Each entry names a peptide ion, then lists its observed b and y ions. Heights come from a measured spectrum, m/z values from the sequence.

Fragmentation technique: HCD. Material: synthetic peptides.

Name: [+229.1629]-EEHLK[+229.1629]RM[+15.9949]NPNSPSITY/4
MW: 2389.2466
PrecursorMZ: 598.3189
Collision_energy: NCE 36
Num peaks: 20
182.081 100 y1
283.129 70 y2
359.213 4 b1
488.255 6 b2
504.950 5 b8³⁺
537.301 10 b9³⁺
548.332 4 b5²⁺
575.315 16 b10³⁺
589.320 2 y13³⁺
604.326 29 b11³⁺
625.314 3 b3
626.382 1 b6²⁺
636.677 9 b12³⁺
665.688 99 b13³⁺
703.382 18 b14³⁺
737.065 5 b15³⁺
756.922 2 b8²⁺
862.469 2 b10²⁺
905.985 3 b11²⁺
998.028 9 b13²⁺

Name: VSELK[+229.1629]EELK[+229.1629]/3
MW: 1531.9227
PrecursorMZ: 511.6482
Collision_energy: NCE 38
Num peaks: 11
187.108 20 b2
316.150 8 b3
376.276 100 y1
489.360 94 y2
552.855 78 y5²⁺
609.397 56 y6²⁺
618.402 40 y3
673.918 45 y7²⁺
717.434 65 y8²⁺
747.445 42 y4
786.492 3 b5

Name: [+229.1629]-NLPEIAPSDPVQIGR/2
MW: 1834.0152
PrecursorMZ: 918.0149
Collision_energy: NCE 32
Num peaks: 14
175.119 4 y1
232.140 2 y2
344.213 31 b1
457.297 51 b2
669.404 100 y6
683.393 12 b4
796.477 14 b5
867.514 20 b6
968.516 12 y9
1039.553 8 y10
1152.637 4 y11
1166.625 27 b9
1378.733 22 y13
1491.817 2 y14

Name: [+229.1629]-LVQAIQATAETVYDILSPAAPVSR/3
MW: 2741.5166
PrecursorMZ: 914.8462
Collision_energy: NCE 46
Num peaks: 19
175.119 18 y1
262.151 4 y2
343.254 23 b1
442.323 21 b2
458.272 17 y4
529.309 4 y5
570.381 47 b3
600.346 3 y6
641.418 100 b4
697.399 25 y7
754.502 56 b5
784.431 19 y8
882.561 24 b6
897.515 11 y9
953.598 12 b7
1010.599 7 y10
1054.646 6 b8
1125.626 4 y11
1288.690 4 y12

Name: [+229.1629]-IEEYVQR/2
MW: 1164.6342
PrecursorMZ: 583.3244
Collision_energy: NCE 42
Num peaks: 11
175.119 100 y1
303.178 13 y2
343.254 27 b1
402.246 8 y3
472.297 32 b2
565.309 24 y4
601.339 91 b3
694.352 14 y5
764.403 49 b4
823.394 13 y6
863.471 10 b5

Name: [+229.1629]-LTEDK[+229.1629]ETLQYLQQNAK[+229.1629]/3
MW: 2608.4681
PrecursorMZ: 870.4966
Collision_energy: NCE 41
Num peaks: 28
343.254 28 b1
376.276 100 y1
444.302 10 b2
447.313 31 y2
523.318 5 b5²⁺
561.356 30 y3
573.345 12 b3
587.840 21 b6²⁺
638.363 25 b7²⁺
688.371 38 b4
694.906 19 b8²⁺
758.935 38 b9²⁺
817.473 14 y5
840.466 9 b10²⁺
897.008 3 b11²⁺
930.557 7 y6
961.038 1 b12²⁺
961.559 2 y12²⁺
1045.629 3 b5
1093.620 6 y7
1117.607 1 b15²⁺
1174.672 6 b6
1221.679 2 y8
1275.720 3 b7
1334.763 1 y9
1388.804 2 b8
1516.862 2 b9
1564.853 2 y11

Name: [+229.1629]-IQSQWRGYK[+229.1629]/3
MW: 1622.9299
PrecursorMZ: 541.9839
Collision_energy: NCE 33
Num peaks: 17
270.173 5 y2²⁺
343.254 29 b1
376.276 41 y1
376.734 5 y4²⁺
469.774 10 y5²⁺
471.313 27 b2
514.796 44 b6²⁺
533.803 5 y6²⁺
539.339 17 y2
543.306 10 b7²⁺
558.345 22 b3
577.319 15 y7²⁺
596.361 100 y3
624.838 5 b8²⁺
641.349 44 y8²⁺
686.403 41 b4
872.483 7 b5

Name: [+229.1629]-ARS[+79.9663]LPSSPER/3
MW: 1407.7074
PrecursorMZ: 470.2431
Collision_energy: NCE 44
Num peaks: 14
175.119 82 y1
201.111 2 y3²⁺
229.158 100 b2²⁺
301.207 19 b1
304.162 3 y2
312.657 21 b3²⁺
336.669 5 y6²⁺
369.199 2 b4²⁺
401.214 19 y3
457.308 6 b2
488.246 16 y4
575.278 33 y5
672.331 49 y6
785.415 8 y7